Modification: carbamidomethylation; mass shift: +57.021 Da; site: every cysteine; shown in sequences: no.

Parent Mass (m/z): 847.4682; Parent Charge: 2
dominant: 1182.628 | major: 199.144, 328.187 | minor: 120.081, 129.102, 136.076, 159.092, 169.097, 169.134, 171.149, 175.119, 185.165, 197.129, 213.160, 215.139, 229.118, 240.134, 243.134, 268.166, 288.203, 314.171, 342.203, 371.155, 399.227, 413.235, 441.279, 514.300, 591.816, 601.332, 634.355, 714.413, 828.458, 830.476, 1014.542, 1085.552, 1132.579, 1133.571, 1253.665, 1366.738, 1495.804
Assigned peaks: 159.092 (imm(W)) | 169.097 (int. AP) | 171.149 (a2+) | 175.119 (y1+) | 199.144 (b2+) | 215.139 (int. EI-CO) | 229.118 (int. VE) | 240.134 (int. APA) | 243.134 (int. EI) | 288.203 (y2+) | 314.171 (int. EIA) | 328.187 (b3+) | 342.203 (int. VEI) | 441.279 (b4+) | 591.816 (y10++) | 601.332 (y5+) | 714.413 (y6+) | 828.458 (y7+) | 1014.542 (y8+) | 1182.628 (y10+) | 1253.665 (y11+) | 1366.738 (y12+) | 1495.804 (y13+)
Putative peptide: VVEIAPAWNLAP[+15.9949]ELR [low]
Precursor neutral mass: 1692.922 Da

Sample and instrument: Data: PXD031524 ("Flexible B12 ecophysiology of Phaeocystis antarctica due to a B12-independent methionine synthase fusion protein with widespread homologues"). The sample was taken from Phaeocystis antarctica. The digesting enzyme was trypsin. The spectra were recorded on Q Exactive.